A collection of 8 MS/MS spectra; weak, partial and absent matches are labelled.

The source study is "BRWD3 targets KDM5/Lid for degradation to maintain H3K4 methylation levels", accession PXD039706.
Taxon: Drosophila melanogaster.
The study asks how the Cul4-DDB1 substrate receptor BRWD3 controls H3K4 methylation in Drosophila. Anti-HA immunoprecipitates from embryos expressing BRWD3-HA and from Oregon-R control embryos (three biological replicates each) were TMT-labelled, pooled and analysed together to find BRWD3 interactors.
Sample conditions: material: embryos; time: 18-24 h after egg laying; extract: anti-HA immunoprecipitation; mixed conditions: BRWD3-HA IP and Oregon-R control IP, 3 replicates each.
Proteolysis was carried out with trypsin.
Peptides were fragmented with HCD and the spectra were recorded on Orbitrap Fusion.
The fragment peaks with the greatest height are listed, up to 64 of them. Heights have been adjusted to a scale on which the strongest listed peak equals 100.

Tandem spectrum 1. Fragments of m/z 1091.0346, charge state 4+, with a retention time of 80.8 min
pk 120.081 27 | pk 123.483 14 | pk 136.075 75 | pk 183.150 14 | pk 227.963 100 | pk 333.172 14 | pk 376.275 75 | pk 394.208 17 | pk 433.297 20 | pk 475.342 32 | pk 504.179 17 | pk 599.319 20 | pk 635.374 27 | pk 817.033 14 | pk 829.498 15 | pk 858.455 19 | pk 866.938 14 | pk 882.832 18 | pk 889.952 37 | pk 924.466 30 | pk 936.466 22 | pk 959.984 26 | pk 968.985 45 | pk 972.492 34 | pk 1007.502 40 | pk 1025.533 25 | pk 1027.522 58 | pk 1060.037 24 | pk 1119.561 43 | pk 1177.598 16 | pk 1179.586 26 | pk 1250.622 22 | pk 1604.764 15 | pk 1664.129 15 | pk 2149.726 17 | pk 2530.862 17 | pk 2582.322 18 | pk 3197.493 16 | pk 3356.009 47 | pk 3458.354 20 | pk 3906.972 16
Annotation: 376.275: y1 +K[TMT6plex], 475.342: y2 +V, 635.374: y3 +C[Carbamidomethyl], 936.466: y6 +DDA, 1007.502: y7 +A, 1179.586: y9 +TA, 1250.622: y10 +A, 858.455: b6, 972.492: b7 +N, 1119.561: b8 +F, 889.952: b15++, 968.985: b17++ +SA, 1025.533: b18++ +I, 924.466: b16-H2O++, 959.984: b17-H2O++, 1060.037: b19-H2O++, 120.081: imm(F), 136.075: imm(Y)
Top candidate: [TMT6plex]-EQSNVANFPGHTGPISAISFSEN[Deamidated]GYYLATAADDAC[Carbamidomethyl]VK[TMT6plex]
Assignment confidence: weak, 60%
Next best: [TMT6plex]-EQSNVANFPGHTGPISAISFSENGYYLATAADDAC[Carbamidomethyl]VK[TMT6plex] with an M+1 precursor [very weak, 25%]
Deamidation and a 13C precursor both add about 1 Da.

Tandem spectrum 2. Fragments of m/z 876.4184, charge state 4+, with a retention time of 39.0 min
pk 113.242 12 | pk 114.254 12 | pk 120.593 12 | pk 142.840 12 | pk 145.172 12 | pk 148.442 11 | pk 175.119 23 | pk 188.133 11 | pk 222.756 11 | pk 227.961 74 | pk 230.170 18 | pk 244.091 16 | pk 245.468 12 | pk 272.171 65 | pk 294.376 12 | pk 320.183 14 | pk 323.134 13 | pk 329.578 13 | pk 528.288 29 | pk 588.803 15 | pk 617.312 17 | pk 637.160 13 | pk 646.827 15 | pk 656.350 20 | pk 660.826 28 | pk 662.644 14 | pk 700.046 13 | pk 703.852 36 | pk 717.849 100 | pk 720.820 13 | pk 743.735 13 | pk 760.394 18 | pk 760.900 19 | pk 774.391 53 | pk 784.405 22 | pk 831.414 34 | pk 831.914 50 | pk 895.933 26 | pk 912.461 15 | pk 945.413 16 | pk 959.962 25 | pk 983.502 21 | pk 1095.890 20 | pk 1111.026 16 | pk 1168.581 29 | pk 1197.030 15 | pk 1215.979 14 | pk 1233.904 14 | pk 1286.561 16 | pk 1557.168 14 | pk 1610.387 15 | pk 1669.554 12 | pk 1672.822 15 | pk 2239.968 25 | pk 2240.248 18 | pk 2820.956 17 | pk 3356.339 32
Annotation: 175.119: y1 +R, 272.171: y2 +P, 528.288: y4 +QQ, 656.350: y5 +Q, 784.405: y6 +Q, 912.461: y7 +Q, 983.502: y8 +A, 1168.581: y10 +GQ, 588.803: b11++, 617.312: b12++ +G, 660.826: b13++ +S, 717.849: b14++ +N, 774.391: b15++ +L, 831.414: b16++ +N, 895.933: b17++ +E, 959.962: b18++ +Q, 244.091: internal-NE, 230.170: tag ion, 831.914: b16++ iso1
Top candidate: [TMT6plex]-GPSYR[Methyl]GGGGGSGSNLNEQTAEDGQAQQQQQPR
Assignment confidence: moderate, 75%

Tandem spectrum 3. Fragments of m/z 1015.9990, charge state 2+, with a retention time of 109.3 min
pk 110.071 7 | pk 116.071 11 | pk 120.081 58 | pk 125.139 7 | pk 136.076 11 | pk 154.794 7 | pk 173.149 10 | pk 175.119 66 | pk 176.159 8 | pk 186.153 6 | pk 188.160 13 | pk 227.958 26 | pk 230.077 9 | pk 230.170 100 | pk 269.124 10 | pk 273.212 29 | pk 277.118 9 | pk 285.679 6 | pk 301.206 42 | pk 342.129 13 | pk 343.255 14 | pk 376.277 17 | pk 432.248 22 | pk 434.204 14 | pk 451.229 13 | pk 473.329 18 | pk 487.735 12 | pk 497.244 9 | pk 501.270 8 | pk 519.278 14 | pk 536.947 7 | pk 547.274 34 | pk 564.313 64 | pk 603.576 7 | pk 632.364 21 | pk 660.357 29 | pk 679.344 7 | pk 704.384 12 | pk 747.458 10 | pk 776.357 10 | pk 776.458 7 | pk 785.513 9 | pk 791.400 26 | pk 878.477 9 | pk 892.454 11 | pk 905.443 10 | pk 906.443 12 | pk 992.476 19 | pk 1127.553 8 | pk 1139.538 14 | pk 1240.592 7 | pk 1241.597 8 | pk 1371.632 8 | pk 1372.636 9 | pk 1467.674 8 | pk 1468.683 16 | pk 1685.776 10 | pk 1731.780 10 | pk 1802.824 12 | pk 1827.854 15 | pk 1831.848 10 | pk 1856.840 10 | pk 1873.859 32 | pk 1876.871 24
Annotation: 175.119: y1 +R, 451.229: y3 +FE, 564.313: y4 +I, 679.344: y5 +D, 892.454: y7 +VN, 1240.592: y10 +NSF, 1371.632: y11 +M, 301.206: b1 +[TMT6plex]-A, 432.248: b2 +M, 547.274: b3 +S[Formyl], 660.357: b4 +I, 791.400: b5 +M, 905.443: b6 +N, 992.476: b7 +S, 1139.538: b8 +F, 1467.674: b11 +VND, 434.204: y3-NH3, 776.357: y6-NH3, 273.212: a1, 519.278: a3, 632.364: a4, 230.077: internal-ND, 277.118: internal-FE, 120.081: imm(F), 230.170: tag ion, 906.443: b6 iso1, 1241.597: y10 iso1, 1372.636: y11 iso1
Top candidate: [TMT6plex]-AMS[Formyl]IMNSFVNDIFER
Assignment confidence: moderate, 75%

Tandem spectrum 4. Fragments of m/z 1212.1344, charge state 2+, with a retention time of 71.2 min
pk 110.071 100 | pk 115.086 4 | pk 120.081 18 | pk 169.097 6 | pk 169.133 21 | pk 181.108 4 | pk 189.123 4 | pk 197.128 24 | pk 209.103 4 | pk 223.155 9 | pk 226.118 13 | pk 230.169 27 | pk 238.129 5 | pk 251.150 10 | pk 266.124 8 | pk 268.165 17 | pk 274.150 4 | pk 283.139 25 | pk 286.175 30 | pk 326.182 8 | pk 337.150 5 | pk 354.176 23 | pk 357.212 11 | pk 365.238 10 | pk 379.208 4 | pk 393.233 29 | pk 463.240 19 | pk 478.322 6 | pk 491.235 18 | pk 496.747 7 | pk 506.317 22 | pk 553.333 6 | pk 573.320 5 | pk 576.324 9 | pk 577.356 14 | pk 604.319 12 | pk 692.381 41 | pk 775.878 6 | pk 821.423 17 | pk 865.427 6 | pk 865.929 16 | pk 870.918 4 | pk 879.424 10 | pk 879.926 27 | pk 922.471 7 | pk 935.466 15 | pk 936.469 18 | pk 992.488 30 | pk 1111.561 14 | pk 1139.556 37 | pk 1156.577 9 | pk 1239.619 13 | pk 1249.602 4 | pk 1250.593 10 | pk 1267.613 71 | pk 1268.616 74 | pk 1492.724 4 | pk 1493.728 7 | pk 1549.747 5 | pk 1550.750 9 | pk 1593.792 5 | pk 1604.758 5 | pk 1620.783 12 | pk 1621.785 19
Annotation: 573.320: b3 +[TMT6plex]-NTQ, 1550.750: b12, 1621.785: y12-H2O, 1111.561: b8-H2O, 120.081: imm(F), 230.169: tag ion
Top candidate: [TMT6plex]-NTQPIMNTNGSYFVYSK[TMT6plex] with an M+1 precursor
Assignment confidence: very weak, 35%
Next best: [TMT6plex]-YK[TMT6plex]YGYEM[Oxidation]PVDVLC[Carbamidomethyl]RR [very weak, 15%]
More than one sequence is compatible with the scan.

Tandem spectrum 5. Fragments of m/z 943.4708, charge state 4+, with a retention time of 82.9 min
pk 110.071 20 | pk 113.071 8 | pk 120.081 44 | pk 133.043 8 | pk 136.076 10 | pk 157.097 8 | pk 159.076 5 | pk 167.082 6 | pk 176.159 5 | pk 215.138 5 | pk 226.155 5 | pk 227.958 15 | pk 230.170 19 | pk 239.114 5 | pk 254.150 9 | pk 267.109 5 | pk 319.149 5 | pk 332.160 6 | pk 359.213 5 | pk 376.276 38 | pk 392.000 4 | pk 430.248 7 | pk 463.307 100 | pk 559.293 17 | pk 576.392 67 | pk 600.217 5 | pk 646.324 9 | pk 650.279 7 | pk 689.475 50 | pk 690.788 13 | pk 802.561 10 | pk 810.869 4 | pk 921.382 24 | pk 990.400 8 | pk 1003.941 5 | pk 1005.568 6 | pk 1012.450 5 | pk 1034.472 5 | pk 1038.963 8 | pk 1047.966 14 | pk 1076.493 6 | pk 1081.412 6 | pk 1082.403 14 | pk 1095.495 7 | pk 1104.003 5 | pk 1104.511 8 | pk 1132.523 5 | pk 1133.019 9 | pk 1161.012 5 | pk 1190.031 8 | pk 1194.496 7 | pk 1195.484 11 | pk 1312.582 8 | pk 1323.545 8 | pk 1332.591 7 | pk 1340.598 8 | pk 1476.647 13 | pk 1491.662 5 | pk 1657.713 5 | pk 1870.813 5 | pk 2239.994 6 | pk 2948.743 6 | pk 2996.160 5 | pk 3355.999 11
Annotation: 376.276: y1 +K[TMT6plex], 463.307: y2 +S, 576.392: y3 +I, 689.475: y4 +L, 802.561: y5 +L, 359.213: b1 +[TMT6plex]-E, 430.248: b2 +A, 559.293: b3 +E, 646.324: b4 +S, 921.382: b6 +C[Carbamidomethyl]D, 1081.412: b7 +C[Carbamidomethyl], 1194.496: b8 +L, 1323.545: b9 +Q[Deamidated], 1003.941: b15++, 1104.003: b17++ +SL, 1161.012: b19++ +GG, 1340.598: b24++, 1095.495: b17-NH3++, 1476.647: b27-NH3++, 159.076: internal-GT, 215.138: internal-LT, 239.114: internal-TH, 110.071: imm(H), 120.081: imm(F), 133.043: imm(C(cam)), 230.170: tag ion, 1104.511: b17++ iso1
Top candidate: [TMT6plex]-EAESC[Carbamidomethyl]DC[Carbamidomethyl]LQ[Deamidated]GFQLTHSLGGGTGSGMGTLLISK[TMT6plex]
Assignment confidence: strong, 95%
Formula: C153[13C]8H262N40[15N]2O55S3 | Precursor mass error: +4.6 ppm | Backbone bonds with an ion: 17 of 31 | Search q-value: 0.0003

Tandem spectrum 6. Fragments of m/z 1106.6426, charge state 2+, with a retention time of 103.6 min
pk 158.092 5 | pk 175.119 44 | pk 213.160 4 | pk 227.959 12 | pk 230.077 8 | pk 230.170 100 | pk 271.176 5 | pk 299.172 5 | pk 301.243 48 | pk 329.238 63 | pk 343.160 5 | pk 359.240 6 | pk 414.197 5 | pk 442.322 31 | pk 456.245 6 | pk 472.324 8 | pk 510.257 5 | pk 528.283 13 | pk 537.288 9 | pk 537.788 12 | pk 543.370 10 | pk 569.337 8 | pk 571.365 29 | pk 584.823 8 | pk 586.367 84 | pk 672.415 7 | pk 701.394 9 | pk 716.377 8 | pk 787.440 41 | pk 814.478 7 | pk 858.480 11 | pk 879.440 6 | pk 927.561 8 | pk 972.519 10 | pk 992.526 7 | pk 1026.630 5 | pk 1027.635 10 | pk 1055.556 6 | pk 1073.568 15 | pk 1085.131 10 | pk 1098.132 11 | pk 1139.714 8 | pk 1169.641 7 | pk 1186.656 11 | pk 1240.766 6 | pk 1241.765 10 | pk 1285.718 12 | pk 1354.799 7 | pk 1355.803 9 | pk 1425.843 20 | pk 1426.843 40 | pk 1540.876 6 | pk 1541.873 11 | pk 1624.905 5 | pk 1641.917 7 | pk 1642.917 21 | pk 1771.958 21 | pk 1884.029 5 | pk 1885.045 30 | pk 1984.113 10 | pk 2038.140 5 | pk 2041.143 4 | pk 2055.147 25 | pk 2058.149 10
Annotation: 175.119: y1 +R, 359.240: y3 +AI, 472.324: y4 +L, 586.367: y5 +N, 701.394: y6 +D, 814.478: y7 +L, 927.561: y8 +L, 1026.630: y9 +V, 1139.714: y10 +L, 1240.766: y11 +T, 1354.799: y12 +N, 1425.843: y13 +A, 1540.876: y14 +D, 1641.917: y15 +T, 1884.029: y17 +LE, 329.238: b1 +[TMT6plex]-V, 442.322: b2 +L, 571.365: b3 +E, 672.415: b4 +T, 787.440: b5 +D, 858.480: b6 +A, 972.519: b7 +N, 1073.568: b8 +T, 1186.656: b9 +L, 1285.718: b10 +V, 158.092: y1-NH3, 271.176: y2-NH3, 569.337: y5-NH3, 1055.556: b8-H2O, 301.243: a1, 543.370: a3, 1098.132: prec-NH3++, 213.160: internal-LV, 230.077: internal-DN, 299.172: internal-NLA, 343.160: internal-LDN, 414.197: internal-DNLA, 456.245: internal-LLDN, 230.170: tag ion, 1355.803: y12 iso1
Top candidate: [TMT6plex]-VLETDANTLVLLDNLAIR
Assignment confidence: very strong, 99%
Formula: C95[13C]4H171N24[15N]O31 | Precursor mass error: +1.3 ppm | Backbone bonds with an ion: 16 of 17 | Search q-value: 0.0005

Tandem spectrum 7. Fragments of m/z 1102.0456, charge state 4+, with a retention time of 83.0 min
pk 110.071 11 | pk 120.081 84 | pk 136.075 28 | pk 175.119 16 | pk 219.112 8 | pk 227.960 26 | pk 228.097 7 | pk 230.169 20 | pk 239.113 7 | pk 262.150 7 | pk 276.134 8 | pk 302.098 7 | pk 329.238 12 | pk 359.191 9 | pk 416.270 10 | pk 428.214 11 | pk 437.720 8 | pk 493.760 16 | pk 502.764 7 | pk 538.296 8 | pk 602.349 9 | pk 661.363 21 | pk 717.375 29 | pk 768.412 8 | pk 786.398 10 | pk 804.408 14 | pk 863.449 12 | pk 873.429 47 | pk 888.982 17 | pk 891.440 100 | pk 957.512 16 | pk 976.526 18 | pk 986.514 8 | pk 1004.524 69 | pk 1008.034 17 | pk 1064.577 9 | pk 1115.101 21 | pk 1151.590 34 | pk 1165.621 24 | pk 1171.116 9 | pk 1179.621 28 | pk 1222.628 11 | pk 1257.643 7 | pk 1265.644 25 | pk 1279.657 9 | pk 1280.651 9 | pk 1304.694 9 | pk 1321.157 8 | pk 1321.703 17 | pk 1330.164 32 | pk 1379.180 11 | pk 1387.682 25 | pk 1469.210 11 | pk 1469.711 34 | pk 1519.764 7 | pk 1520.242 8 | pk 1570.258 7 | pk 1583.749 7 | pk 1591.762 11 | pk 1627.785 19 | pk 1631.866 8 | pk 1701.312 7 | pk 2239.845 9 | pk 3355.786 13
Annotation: 175.119: y1 +R, 262.150: y2 +S, 538.296: y4 +YI, 1165.621: y10, 661.363: y11++ +R, 768.412: y13++ +VD, 888.982: y15++ +QI, 957.512: y16++ +H, 1008.034: y17++ +T, 1064.577: y18++ +I, 1115.101: y19++ +T, 1179.621: y20++ +E, 1265.644: y22++ +GD, 1330.164: y23++ +E, 1387.682: y24++ +D, 1469.210: y25++ +Y, 1591.762: y28++ +GST, 329.238: b1 +[TMT6plex]-V, 416.270: b2 +S, 602.349: b3 +W, 717.375: b4 +D, 804.408: b5 +S, 891.440: b6 +S, 1004.524: b7 +I, 1151.590: b8 +F, 1222.628: b9 +A, 1279.657: b10 +G, 1304.694: y11-NH3, 1631.866: y14-NH3, 1171.116: y20-NH3++, 1321.157: y23-H2O++, 786.398: b5-H2O, 873.429: b6-H2O, 986.514: b7-H2O, 863.449: a6, 976.526: a7, 219.112: internal-FA, 239.113: internal-TH, 276.134: internal-FAG, 302.098: internal-DEG, 110.071: imm(H), 120.081: imm(F), 136.075: imm(Y), 230.169: tag ion, 1280.651: b10 iso1, 1469.711: y25++ iso1
Top candidate: [TMT6plex]-VSWDSSIFAGSTYDEGDETITHQIVDRPSITTQYISR with an M+1 precursor
Assignment confidence: very strong, 99%
Formula: C190[13C]4H296N49[15N]O67 | Backbone bonds with an ion: 26 of 36 | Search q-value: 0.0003

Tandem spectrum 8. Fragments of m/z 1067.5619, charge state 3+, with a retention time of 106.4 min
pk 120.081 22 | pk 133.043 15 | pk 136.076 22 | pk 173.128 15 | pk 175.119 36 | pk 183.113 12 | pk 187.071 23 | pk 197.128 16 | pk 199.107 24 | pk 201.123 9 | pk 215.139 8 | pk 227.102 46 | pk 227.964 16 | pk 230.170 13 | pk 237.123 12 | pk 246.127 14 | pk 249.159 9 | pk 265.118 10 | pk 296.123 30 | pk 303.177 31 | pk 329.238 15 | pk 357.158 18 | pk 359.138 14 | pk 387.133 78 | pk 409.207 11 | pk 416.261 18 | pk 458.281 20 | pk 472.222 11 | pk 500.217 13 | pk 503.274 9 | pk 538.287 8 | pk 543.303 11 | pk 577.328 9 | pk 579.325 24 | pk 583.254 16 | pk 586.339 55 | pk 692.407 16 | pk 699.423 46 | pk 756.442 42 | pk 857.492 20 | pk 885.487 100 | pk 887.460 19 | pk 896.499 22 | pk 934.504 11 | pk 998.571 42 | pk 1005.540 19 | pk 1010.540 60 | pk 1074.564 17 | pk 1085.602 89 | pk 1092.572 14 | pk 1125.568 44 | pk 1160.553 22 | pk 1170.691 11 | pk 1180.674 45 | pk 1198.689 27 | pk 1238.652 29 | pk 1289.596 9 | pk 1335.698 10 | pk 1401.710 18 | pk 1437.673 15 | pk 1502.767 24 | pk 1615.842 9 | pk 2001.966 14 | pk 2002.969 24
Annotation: 175.119: y1 +R, 303.177: y3 +GA, 416.261: y4 +I, 579.325: y5 +Y, 692.407: y6 +L, 896.499: y8 +GF, 1010.540: y9 +N, 1125.568: y10 +D, 1238.652: y11 +L, 1401.710: y12 +Y, 1502.767: y13 +T, 1615.842: y14 +I, 2001.966: y17 +PEC[Carbamidomethyl], 329.238: b1 +[TMT6plex]-V, 458.281: b2 +E, 586.339: b3 +Q, 699.423: b4 +L, 756.442: b5 +G, 885.487: b6 +E, 998.571: b7 +I, 1085.602: b8 +S, 1198.689: b9 +I, 1180.674: b9-H2O, 857.492: a6, 1170.691: a9, 173.128: internal-IS-CO, 183.113: internal-IS-H2O, 187.071: internal-GE, 197.128: internal-IT-H2O, 199.107: internal-PE-CO, 201.123: internal-IS, 215.139: internal-IT, 227.102: internal-PE, 237.123: internal-TY-CO, 265.118: internal-TY, 387.133: internal-PEC[Carbamidomethyl], 500.217: internal-IPEC[Carbamidomethyl], 120.081: imm(F), 133.043: imm(C(cam)), 136.076: imm(Y), 230.170: tag ion, 2002.969: y17 iso1
Top candidate: [TMT6plex]-VEQLGEISIPEC[Carbamidomethyl]ITYLDNGFLYIGAR with an M+1 precursor
Assignment confidence: very strong, 99%
Formula: C142[13C]4H228N33[15N]O44S | Backbone bonds with an ion: 21 of 25 | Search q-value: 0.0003